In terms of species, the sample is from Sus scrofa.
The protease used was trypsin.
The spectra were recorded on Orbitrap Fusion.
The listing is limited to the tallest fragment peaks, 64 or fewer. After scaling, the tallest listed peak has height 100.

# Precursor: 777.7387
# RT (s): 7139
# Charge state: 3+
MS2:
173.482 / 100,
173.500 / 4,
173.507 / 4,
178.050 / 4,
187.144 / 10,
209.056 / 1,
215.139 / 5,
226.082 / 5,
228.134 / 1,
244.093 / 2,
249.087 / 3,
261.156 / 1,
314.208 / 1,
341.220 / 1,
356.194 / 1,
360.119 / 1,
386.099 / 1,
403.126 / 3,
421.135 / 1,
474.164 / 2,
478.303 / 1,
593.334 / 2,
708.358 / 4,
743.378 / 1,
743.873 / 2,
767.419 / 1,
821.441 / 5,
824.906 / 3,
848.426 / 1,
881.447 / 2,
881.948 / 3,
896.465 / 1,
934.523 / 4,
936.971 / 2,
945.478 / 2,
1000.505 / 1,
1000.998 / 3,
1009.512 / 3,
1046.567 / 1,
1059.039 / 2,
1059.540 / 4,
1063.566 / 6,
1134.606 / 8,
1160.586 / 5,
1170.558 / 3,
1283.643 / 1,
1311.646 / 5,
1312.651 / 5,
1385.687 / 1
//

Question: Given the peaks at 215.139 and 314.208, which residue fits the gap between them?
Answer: They sit 99.069 apart, and that matches valine (V) (residue mass 99.068).

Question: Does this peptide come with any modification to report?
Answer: Yes, this peptide carries carboxymethylation on C11.

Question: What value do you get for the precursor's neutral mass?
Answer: The neutral mass is 2330.194 Da, from (m/z − 1.00728) × 3.

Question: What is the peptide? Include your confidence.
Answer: TLVQQLYTTLC[Carboxymethyl]IEQHQLNK, confident

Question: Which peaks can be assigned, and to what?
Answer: {"a2": 187.144, "b2": 215.139, "y2": 261.156, "b3": 314.208, "y12++": 743.378, "y12++ iso1": 743.873, "y6": 767.419, "y13++": 824.906, "y14++": 881.447, "y14++ iso1": 881.948, "y7": 896.465, "y15-NH3++": 936.971, "y15++": 945.478, "y16-H2O++": 1000.505, "y16-NH3++": 1000.998, "y16++": 1009.512, "y17++": 1059.039, "y17++ iso1": 1059.540, "y9": 1170.558, "y10": 1283.643}